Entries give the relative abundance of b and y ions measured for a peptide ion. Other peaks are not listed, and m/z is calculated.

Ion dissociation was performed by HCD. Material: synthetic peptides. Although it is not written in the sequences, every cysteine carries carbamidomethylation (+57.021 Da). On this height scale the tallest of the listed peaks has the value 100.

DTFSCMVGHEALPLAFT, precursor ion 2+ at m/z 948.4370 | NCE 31
"120.066","2" (y1)
"217.082","4" (b2)
"267.134","22" (y2)
"548.308","42" (y5)
"582.726","6" (b10 2+)
"618.245","8" (b11 2+)
"661.392","5" (y6)
"674.787","7" (b12 2+)
"723.313","23" (b13 2+)
"815.374","3" (b15 2+)
"841.322","4" (b7)
"898.343","4" (b8)
"1035.402","11" (b9)
"1164.445","21" (b10)
"1235.482","53" (b11)
"1348.566","100" (b12)
"1558.703","7" (b14)
"1629.740","8" (b15)

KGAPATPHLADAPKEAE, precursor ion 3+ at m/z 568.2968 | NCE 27
"148.060","17" (y1)
"186.124","5" (b2)
"219.098","16" (y2)
"257.161","13" (b3)
"348.140","4" (y3)
"380.709","100" (b8 2+)
"425.251","2" (b5)
"437.251","47" (b9 2+)
"472.240","4" (y9 2+)
"472.769","29" (b10 2+)
"476.235","3" (y4)
"526.298","14" (b6)
"530.283","34" (b11 2+)
"540.770","4" (y10 2+)
"565.801","37" (b12 2+)
"573.288","30" (y5)
"589.296","16" (y11 2+)
"614.328","9" (b13 2+)
"623.351","19" (b7)
"639.820","3" (y12 2+)
"644.325","18" (y6)
"675.338","2" (y13 2+)
"678.375","10" (b14 2+)
"723.865","39" (y14 2+)
"742.896","11" (b15 2+)
"759.352","26" (y7)
"760.410","20" (b8)
"778.415","7" (b16 2+)
"787.894","39" (y16 2+)
"830.389","36" (y8)
"873.494","1" (b9)
"943.473","14" (y9)
"1080.532","2" (y10)
"1130.595","4" (b12)
"1177.585","3" (y11)

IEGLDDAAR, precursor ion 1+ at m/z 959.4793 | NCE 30
"175.119","41" (y1)
"243.134","6" (b2)
"246.156","6" (y2)
"300.155","12" (b3)
"317.193","100" (y3)
"432.220","76" (y4)
"643.293","5" (b6)
"714.330","3" (b7)
"717.353","60" (y7)
"785.368","3" (b8)

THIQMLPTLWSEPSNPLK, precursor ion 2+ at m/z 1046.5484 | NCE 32
"147.113","12" (y1)
"239.114","100" (b2)
"260.197","12" (y2)
"352.198","53" (b3)
"357.250","23" (y3)
"480.257","38" (b4)
"611.297","53" (b5)
"655.377","62" (y6)
"724.381","38" (b6)
"871.452","12" (y8)
"1035.566","7" (b9)
"1057.531","14" (y9)
"1271.663","8" (y11)
"1368.716","84" (y12)
"1437.719","7" (b12)
"1481.800","11" (y13)
"1612.840","16" (y14)